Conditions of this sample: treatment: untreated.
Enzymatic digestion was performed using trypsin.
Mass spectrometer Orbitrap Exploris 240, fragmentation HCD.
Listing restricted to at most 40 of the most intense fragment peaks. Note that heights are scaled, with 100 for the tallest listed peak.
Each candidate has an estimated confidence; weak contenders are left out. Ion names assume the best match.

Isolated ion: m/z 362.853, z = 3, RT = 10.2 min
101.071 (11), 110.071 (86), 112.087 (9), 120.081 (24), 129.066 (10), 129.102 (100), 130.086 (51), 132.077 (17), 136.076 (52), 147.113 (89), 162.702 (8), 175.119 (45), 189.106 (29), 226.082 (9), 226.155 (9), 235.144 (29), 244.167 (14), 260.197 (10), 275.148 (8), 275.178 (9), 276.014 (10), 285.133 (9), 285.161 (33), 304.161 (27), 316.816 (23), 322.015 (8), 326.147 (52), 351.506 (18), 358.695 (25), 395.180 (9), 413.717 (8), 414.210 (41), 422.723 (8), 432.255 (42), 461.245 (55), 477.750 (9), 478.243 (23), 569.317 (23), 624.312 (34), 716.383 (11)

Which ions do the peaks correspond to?
y1 +R 175.119; y2 +E 304.161; y3 +K 432.255; y4 +H 569.317; y4 2+ 285.161; y5 +F 716.383; y5 2+ 358.695; y6 2+ +Q 422.723; y6-H2O 2+ 413.717; y6-NH3 2+ 414.210; y7-H2O 2+ 477.750; y7-NH3 2+ 478.243; b2-NH3 226.082; Imm-Q 101.071; Imm-H 110.071; Imm-R-NH3 112.087; Imm-F 120.081

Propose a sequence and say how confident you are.
NQQFHKER [near certain, 99%]